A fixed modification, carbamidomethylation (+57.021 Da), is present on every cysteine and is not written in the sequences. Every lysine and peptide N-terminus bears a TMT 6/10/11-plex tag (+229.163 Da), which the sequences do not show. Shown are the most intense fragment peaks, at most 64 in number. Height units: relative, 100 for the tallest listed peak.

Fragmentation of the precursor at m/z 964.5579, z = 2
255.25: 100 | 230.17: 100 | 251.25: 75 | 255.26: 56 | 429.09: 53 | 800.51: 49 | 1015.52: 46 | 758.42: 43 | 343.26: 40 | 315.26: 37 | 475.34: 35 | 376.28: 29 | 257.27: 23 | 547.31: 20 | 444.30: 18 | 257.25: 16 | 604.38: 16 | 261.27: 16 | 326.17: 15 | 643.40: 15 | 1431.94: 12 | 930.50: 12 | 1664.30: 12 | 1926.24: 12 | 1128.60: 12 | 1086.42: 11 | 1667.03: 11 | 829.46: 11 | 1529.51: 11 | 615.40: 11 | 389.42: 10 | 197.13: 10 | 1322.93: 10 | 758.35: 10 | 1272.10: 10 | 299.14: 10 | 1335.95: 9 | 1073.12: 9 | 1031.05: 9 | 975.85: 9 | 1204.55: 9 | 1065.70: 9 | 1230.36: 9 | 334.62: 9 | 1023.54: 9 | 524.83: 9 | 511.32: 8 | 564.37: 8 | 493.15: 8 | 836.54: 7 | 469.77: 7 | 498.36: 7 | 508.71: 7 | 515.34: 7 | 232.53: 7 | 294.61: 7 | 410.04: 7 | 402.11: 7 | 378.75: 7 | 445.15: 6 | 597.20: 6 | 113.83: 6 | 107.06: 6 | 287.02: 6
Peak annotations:
- y_1 +K, 376.28
- y_2 +V, 475.34
- y_3 +E, 604.38
- y_5 +PV, 800.51
- b_1 +I, 343.26
- b_2 +T, 444.30
- b_3 +A, 515.34
- b_4 +Q, 643.40
- b_5 +D, 758.42
- b_6 +A, 829.46
- b_8 +EG, 1015.52
- b_9 +L, 1128.60
- a_1, 315.26
- a_4, 615.40
- internal PVE, 326.17
- intact tag, 230.17
Candidates, best first: {"ITAQDAEGLPVEVK": "very high"}
Modified residues: only the fixed ones
Monoisotopic mass: 1927.1032 Da
Error: -1.0 ppm
Intensity explained: 41%
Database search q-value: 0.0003
From protein: Filamin-B-like (A0A3Q2DPS8)
Residues: 682-695
Observed mass: 1927.101 Da

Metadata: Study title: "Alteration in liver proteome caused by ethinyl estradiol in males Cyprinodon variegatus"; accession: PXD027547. The sample is from Cyprinodon variegatus. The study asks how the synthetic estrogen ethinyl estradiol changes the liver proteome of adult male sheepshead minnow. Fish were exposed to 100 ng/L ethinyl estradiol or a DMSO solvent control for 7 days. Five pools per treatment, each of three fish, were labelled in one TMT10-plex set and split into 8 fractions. Recorded for this sample: run type: fraction series; material: liver; sex: male; TMT mix: 5 ethinyl estradiol 100 ng/L pools and 5 solvent control (DMSO) pools; time: 7 days exposure. Proteins were digested with trypsin. Spectra from LTQ Orbitrap Elite.